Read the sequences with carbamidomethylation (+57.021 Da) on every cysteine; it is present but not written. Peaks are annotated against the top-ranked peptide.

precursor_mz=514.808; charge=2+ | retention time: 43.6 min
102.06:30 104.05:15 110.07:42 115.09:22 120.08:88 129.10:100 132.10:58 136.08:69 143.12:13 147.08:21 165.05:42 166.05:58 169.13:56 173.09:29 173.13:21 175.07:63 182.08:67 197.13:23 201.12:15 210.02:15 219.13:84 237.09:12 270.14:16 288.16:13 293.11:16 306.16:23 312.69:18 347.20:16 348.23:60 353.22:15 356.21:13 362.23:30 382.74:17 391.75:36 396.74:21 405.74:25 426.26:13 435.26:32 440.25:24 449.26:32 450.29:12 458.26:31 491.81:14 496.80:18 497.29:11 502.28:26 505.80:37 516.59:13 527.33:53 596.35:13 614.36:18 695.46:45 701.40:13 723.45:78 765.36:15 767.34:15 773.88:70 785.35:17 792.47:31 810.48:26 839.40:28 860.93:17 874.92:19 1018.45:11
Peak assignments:
- a_1, 102.06
- y_1, 132.10
- y_2-H2O, 201.12
- y_2, 219.13
- y_3-H2O, 288.16
- y_3, 306.16
- b_5^2, 312.69
- b_6-H2O^2, 353.22
- b_6^2, 362.23
- b_7-H2O^2, 396.74
- b_7^2, 405.74
- b_8-H2O^2, 440.25
- b_8^2, 449.26
- y_8^2, 450.29
- y_5, 502.28
- p-H2O^2, 505.80
- b_4, 527.33
- a_6, 695.46
- b_6, 723.45
- b_7-H2O, 792.47
- b_7, 810.48
Likeliest peptide: ERKLPVSSL, confident, 98%
Mods: none; Chemical formula: C45H81N13O14; Share of listed intensity explained: 35%; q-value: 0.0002; Observed mass: 1027.601 Da; Order not shown by the fragments: R2-L4

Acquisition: The specimen is from Homo sapiens. Experimental condition: material: prefrontal cortex, sarkosyl-insoluble filament extract; clinical group: FTLD-TDP type C; extract: sarkosyl-insoluble, chymotrypsin digest; fraction: 2. Proteolytic enzyme: chymotrypsin. Instrument: Q Exactive Plus (fragmentation by HCD).